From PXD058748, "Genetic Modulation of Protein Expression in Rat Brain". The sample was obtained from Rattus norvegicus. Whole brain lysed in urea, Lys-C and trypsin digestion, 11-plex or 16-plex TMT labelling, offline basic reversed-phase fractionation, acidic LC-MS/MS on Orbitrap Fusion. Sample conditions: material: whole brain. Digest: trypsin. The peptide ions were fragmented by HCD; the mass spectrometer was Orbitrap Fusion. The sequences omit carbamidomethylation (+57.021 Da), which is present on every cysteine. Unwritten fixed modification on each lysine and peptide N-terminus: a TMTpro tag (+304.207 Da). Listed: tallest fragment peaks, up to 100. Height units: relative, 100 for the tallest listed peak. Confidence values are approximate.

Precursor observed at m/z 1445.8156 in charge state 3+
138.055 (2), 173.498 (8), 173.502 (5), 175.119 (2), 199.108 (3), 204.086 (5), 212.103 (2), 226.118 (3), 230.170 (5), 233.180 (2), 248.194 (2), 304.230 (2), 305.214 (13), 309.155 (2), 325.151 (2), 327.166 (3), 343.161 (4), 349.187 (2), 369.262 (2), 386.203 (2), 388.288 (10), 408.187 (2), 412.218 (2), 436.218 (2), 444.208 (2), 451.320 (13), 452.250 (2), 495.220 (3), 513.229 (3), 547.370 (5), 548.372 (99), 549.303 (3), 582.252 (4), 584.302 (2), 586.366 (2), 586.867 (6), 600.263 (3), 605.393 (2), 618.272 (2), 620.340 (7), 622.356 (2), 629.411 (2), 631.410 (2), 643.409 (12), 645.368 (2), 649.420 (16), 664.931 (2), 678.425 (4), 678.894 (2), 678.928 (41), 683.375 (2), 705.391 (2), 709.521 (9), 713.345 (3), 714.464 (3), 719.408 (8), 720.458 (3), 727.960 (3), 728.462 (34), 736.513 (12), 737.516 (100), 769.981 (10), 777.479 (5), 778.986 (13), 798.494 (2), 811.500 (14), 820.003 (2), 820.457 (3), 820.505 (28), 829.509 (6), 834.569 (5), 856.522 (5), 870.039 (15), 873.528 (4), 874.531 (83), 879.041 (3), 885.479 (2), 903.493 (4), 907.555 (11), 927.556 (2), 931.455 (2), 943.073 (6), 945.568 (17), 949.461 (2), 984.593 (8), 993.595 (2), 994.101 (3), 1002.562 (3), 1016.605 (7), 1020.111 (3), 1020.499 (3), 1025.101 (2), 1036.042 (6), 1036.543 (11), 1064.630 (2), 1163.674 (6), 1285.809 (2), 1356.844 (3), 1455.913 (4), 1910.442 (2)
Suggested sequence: KPPPGSLAVTTVGATAAGSGLPTGSTSSIFAAPGATPK [0.99]
Modified residues: only the fixed ones
Calculated monoisotopic mass: 4334.4307 Da
Error: -1.3 ppm
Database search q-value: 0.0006
Fragment ions:
| m/z | ion |
|---|---|
| 199.11 | internal PT |
| 226.12 | internal APG |
| 305.21 | cleaved tag |
| 327.17 | internal PGAT |
| 343.16 | internal PTGS |
| 349.19 | internal PPPG |
| 369.26 | b1^2+ |
| 436.22 | internal PPPGS |
| 444.21 | internal PTGST |
| 451.32 | y1 |
| 452.25 | internal PPGSL |
| 548.37 | y2 |
| 549.30 | internal PPPGSL |
| 586.87 | b6^2+ |
| 631.41 | y3-H2O |
| 643.41 | b7^2+ |
| 649.42 | y3 |
| 678.93 | b8^2+ |
| 709.52 | a1 |
| 720.46 | y4 |
| 728.46 | b9^2+ |
| 737.52 | b1 |
| 769.98 | b10-H2O^2+ |
| 777.48 | y5 |
| 778.99 | b10^2+ |
| 820.51 | b11-H2O^2+ |
| 829.51 | b11^2+ |
| 834.57 | b2 |
| 856.52 | y6-H2O |
| 870.04 | b12-H2O^2+ |
| 874.53 | y6 |
| 879.04 | b12^2+ |
| 907.56 | b13^2+ |
| 927.56 | y7-H2O |
| 943.07 | b14^2+ |
| 945.57 | y7 |
| 984.59 | b15-H2O^2+ |
| 993.60 | b15^2+ |
| 994.10 | b15^2+ M+1 |
| 1016.61 | y8 |
| 1020.11 | b16-H2O^2+ |
| 1064.63 | b17^2+ |
| 1163.67 | y9 |
| 1285.81 | b7 |
| 1356.84 | b8 |
| 1455.91 | b9 |